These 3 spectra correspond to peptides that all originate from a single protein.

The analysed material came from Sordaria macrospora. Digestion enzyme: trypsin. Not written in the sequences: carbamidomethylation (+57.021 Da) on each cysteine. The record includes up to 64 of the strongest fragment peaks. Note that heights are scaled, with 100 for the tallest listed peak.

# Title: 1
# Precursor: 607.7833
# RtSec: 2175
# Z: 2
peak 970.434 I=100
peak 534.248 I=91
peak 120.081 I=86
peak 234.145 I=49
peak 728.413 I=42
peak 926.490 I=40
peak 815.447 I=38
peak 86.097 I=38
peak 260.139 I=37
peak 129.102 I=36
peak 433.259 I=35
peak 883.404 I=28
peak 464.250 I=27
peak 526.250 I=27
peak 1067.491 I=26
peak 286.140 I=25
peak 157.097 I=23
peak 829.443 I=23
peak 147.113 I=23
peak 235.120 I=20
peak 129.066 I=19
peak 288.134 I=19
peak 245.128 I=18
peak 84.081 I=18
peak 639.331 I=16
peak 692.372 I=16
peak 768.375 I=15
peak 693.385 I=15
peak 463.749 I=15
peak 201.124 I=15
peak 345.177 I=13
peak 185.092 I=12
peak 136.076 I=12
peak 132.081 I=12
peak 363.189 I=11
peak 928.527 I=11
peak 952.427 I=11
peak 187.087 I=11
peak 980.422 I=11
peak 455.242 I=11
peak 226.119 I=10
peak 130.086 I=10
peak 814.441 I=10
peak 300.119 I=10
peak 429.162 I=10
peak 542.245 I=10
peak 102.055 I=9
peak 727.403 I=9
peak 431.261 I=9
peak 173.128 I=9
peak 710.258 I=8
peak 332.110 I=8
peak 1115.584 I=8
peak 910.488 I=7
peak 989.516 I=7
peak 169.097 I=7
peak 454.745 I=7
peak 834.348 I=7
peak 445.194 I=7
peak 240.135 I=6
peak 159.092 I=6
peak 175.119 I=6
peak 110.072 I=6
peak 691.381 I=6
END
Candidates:
* FPSDELYESK, probability 99%
Labelled peaks:
970.434: y8
534.248: y9^2
120.081: imm(F)
234.145: y2
86.097: imm(L/I)
129.102: y1-H2O
883.404: y7
526.250: y4
1067.491: y9
157.097: internal PS-CO
147.113: y1
245.128: b2
84.081: imm(K-NH3)
639.331: y5
768.375: y6
345.177: y3-H2O
185.092: internal PS
136.076: imm(Y)
363.189: y3
952.427: y8-H2O
130.086: y1-NH3
300.119: internal PSD
429.162: internal PSDE
542.245: internal PSDEL
102.055: imm(E)
332.110: internal SDE
445.194: internal SDEL

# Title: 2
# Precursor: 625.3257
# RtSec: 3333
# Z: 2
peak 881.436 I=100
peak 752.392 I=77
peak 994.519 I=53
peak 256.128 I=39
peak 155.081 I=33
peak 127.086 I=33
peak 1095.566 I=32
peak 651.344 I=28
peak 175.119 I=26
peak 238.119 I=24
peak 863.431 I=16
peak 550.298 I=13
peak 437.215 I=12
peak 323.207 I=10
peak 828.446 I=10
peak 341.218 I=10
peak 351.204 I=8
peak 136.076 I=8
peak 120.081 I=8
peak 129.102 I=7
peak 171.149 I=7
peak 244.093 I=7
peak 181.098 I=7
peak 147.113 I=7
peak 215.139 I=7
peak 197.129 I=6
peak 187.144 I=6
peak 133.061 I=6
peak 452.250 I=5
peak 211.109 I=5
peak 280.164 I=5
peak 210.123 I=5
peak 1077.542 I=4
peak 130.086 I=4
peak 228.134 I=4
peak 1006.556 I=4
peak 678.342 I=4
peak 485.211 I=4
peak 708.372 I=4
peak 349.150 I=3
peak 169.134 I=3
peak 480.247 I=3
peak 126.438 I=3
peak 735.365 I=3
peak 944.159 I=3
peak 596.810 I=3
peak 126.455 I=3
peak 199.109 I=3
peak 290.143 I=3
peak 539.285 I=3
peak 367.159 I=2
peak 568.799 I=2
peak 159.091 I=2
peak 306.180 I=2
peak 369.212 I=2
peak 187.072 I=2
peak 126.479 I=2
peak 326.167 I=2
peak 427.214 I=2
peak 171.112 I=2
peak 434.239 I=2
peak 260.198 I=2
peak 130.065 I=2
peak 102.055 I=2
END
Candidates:
* GPTLETTLFDR, probability 99%
Labelled peaks:
881.436: y7
752.392: y6
994.519: y8
256.128: b3
155.081: b2
127.086: a2
1095.566: y9
651.344: y5
175.119: y1
238.119: b3-H2O
863.431: y7-H2O
550.298: y4
437.215: y3
341.218: a4
351.204: b4-H2O
120.081: imm(F)
181.098: internal PT-H2O
215.139: internal TL
197.129: internal TL-H2O
187.144: internal TL-CO
228.134: a3
480.247: b5-H2O
735.365: y6-NH3
596.810: y10^2
199.109: internal PT
290.143: y2
539.285: y9-H2O^2
369.212: b4
171.112: internal PT-CO
102.055: imm(E)

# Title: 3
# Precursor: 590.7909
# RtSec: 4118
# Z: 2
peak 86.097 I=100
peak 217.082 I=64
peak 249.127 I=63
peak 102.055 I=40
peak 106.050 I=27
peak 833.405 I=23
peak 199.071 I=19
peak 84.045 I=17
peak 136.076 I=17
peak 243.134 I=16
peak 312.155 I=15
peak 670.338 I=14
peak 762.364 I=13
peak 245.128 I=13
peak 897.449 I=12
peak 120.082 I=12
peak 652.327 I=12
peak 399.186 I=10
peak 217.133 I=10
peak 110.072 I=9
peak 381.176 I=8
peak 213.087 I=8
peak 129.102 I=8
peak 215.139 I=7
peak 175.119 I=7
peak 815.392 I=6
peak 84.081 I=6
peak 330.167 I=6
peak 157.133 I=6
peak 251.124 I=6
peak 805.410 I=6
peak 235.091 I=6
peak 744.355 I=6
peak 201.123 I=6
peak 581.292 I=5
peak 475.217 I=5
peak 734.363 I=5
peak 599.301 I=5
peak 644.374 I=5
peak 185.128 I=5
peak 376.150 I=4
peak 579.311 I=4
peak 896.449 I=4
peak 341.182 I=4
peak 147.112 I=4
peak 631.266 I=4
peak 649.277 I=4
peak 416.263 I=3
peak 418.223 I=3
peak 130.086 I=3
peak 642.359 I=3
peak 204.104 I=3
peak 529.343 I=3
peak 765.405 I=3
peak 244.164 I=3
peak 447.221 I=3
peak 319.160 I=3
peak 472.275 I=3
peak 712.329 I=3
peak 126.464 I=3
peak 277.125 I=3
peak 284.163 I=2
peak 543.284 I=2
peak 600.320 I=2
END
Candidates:
* YPDVSSLALES, probability 99%
Labelled peaks:
86.097: imm(L/I)
217.082: y2-H2O
102.055: imm(E)
106.050: y1
833.405: b8
84.045: imm(E-H2O)
136.076: imm(Y)
243.134: internal LE
312.155: internal PDV
762.364: b7
399.186: internal PDVS
213.087: internal PD
215.139: internal LE-CO
815.392: b8-H2O
330.167: y3-H2O
157.133: internal LA-CO
805.410: a8
235.091: y2
744.355: b7-H2O
201.123: internal SL
475.217: b4
599.301: internal PDVSSL
185.128: internal LA
376.150: b3
631.266: b6-H2O
649.277: b6
447.221: a4

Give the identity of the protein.
DNA helicase (SMACR_00344, A0A8S8ZBL5).

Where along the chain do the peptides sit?
GPTLETTLFDR (459-469), FPSDELYESK (495-504), YPDVSSLALES (702-712).

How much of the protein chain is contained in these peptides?
They cover 4% of the protein, 32 of its 712 residues.